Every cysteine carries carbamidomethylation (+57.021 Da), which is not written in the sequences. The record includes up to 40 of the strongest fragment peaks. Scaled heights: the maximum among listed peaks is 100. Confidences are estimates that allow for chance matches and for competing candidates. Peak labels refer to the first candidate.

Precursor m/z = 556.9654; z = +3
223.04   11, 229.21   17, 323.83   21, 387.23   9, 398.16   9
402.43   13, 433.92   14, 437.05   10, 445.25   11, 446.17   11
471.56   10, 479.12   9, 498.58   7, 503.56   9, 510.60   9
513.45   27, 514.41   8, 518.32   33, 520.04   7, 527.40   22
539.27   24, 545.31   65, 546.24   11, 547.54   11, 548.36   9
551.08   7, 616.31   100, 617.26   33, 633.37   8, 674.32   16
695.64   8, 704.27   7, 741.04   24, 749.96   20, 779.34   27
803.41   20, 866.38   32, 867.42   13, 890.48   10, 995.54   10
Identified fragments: y3 398.16 | b8++ 402.43 | y7++ 433.92 | y8++ 498.58 | b10-H2O++ 518.32 | b10++ 527.40 | y4 545.31 | y4 iso1 546.24 | p-H2O+++ 551.08 | y5 616.31 | y5 iso1 617.26 | b7 674.32 | y13-H2O++ 741.04 | y13++ or b14-H2O++ 749.96 | y6 779.34 | b8 803.41 | y7 866.38 | y7 iso1 867.42 | b9 890.48 | y8 995.54
First choice: VAAK(+6)NALESYAFNMK(+6)
Confidence in the match: firm
Competing matches: none
Modifications: a heavy SILAC label on K4 and a heavy SILAC label on K15; Elemental formula: C62[13C]12H117N19O22S; Theoretical neutral mass: 1667.8744 Da; Bond coverage: 6 of 14

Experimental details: The sample under study is from Mus musculus. Sample details: treatment: pulsed SILAC heavy lysine diet. Peptides were generated by digestion with trypsin. Fragmentation was done with CID. Fragments were measured at unit resolution, so match them within 0.5 m/z.